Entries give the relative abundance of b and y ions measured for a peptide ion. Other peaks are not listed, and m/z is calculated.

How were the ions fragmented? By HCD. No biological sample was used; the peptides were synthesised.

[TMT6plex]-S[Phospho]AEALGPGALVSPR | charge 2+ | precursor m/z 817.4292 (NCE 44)
175.119, 100 "y1"
272.172, 87 "y2"
359.204, 35 "y3"
397.169, 31 "b1"
458.272, 25 "y4"
571.356, 11 "y5"
597.248, 31 "b3"
642.393, 12 "y6"
668.285, 33 "b4"
699.415, 16 "y7"
781.369, 23 "b5"
796.468, 40 "y8"
838.391, 31 "b6"
853.489, 65 "y9"
966.573, 34 "y10"
1037.610, 46 "y11"
1063.502, 7 "b9"
1166.653, 16 "y12"
1237.690, 18 "y13"

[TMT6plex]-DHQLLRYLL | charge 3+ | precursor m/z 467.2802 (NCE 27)
132.102, 22 "y1"
241.632, 19 "b2²⁺"
245.186, 4 "y2"
305.661, 100 "b3²⁺"
345.197, 17 "b1"
362.203, 22 "b4²⁺"
395.763, 1 "y6²⁺"
408.249, 3 "y3"
418.745, 3 "b5²⁺"
459.792, 5 "y7²⁺"
482.256, 87 "b2"
496.796, 14 "b6²⁺"
528.322, 3 "y8²⁺"
564.350, 17 "y4"
578.327, 30 "b7²⁺"
610.315, 11 "b3"
634.869, 42 "b8²⁺"
677.434, 53 "y5"
723.399, 1 "b4"
790.519, 44 "y6"
918.577, 8 "y7"

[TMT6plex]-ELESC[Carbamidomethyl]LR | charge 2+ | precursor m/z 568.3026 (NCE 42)
175.119, 100 "y1"
288.203, 14 "y2"
359.213, 53 "b1"
448.234, 6 "y3"
472.297, 44 "b2"
535.266, 48 "y4"
601.339, 64 "b3"
664.308, 12 "y5"
688.371, 44 "b4"
777.392, 34 "y6"
848.402, 25 "b5"

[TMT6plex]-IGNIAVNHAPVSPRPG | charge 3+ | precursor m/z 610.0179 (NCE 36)
173.092, 3 "y2"
343.254, 3 "b1"
355.203, 3 "y7²⁺"
400.276, 1 "b2"
426.246, 5 "y4"
459.251, 2 "y9²⁺"
513.278, 6 "y5"
514.319, 14 "b3"
524.809, 24 "b8²⁺"
560.327, 10 "b9²⁺"
612.346, 4 "y6"
627.403, 19 "b4"
698.440, 30 "b5"
709.399, 100 "y7"
780.436, 21 "y8"
797.508, 18 "b6"
911.551, 33 "b7"
917.495, 5 "y9"
1031.538, 4 "y10"
1130.607, 1 "y11"

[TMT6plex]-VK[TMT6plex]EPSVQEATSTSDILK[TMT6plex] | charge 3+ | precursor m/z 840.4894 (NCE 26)
329.239, 4 "b1"
343.752, 1 "b2²⁺"
376.276, 42 "y1"
408.273, 23 "b3²⁺"
456.800, 1 "b4²⁺"
489.360, 52 "y2"
500.316, 11 "b5²⁺"
547.319, 3 "y8²⁺"
549.850, 25 "b6²⁺"
602.444, 34 "y3"
613.879, 43 "b7²⁺"
678.400, 76 "b8²⁺"
686.497, 1 "b2"
711.388, 4 "y11²⁺"
713.919, 100 "b9²⁺"
717.471, 28 "y4"
764.443, 82 "b10²⁺"
804.503, 47 "y5"
807.959, 49 "b11²⁺"
815.539, 8 "b3"
852.964, 3 "y14²⁺"
858.483, 24 "b12²⁺"
901.999, 15 "b13²⁺"
905.551, 33 "y6"
959.512, 66 "b14²⁺"
992.583, 41 "y7"
999.624, 3 "b5"
1016.054, 37 "b15²⁺"
1072.596, 22 "b16²⁺"
1093.630, 34 "y8"
1096.115, 6 "y16²⁺"
1098.692, 9 "b6"
1164.667, 19 "y9"
1226.751, 4 "b7"
1293.710, 10 "y10"
1355.793, 3 "b8"
1421.769, 5 "y11"
1426.831, 5 "b9"
1520.837, 1 "y12"
1704.922, 3 "y14"